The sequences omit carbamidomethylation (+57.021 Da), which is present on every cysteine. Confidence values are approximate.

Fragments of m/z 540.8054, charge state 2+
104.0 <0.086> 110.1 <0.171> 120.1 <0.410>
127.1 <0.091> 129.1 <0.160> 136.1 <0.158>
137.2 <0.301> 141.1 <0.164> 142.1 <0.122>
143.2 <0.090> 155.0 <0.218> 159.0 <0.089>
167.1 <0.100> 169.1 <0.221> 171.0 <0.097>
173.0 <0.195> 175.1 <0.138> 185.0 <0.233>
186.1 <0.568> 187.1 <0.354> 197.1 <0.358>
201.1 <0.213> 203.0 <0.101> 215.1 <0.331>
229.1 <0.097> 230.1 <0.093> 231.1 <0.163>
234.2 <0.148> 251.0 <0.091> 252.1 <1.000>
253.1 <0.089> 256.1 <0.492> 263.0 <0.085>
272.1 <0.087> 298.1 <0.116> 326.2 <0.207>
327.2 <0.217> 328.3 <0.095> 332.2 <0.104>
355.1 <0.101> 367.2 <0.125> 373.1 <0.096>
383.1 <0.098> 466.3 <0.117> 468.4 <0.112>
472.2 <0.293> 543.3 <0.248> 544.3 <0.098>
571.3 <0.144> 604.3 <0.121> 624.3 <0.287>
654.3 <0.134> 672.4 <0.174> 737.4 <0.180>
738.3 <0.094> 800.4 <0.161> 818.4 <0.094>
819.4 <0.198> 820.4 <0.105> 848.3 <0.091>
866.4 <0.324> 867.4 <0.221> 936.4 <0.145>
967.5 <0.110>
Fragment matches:
y1 +K(+8) 155.0
y2 +P 252.1
y3 +D 367.2
y4 +V 466.3
y6 +GT 624.3
y7 +L 737.4
y8 +E 866.4
y9 +T 967.5
b2 +LT 215.1
y1-18 137.2
y2-18 234.2
b2-18 197.1
b3-18 326.2
y7+i 738.3
y8+i 867.4
Hits:
1. LTELGTVDPK(+8): firm, 99%
Modified residues: a heavy SILAC label on K10 | Intensity explained: 34% | Backbone bonds with an ion: 8 of 9 | Taxon: Homo sapiens | Neutral mass: 1079.596 Da | Order taken from the database: G5-T6

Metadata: Source species: Homo sapiens. Acquisition was done on Orbitrap Fusion. The fragment scans are low resolution (about ±0.5 m/z).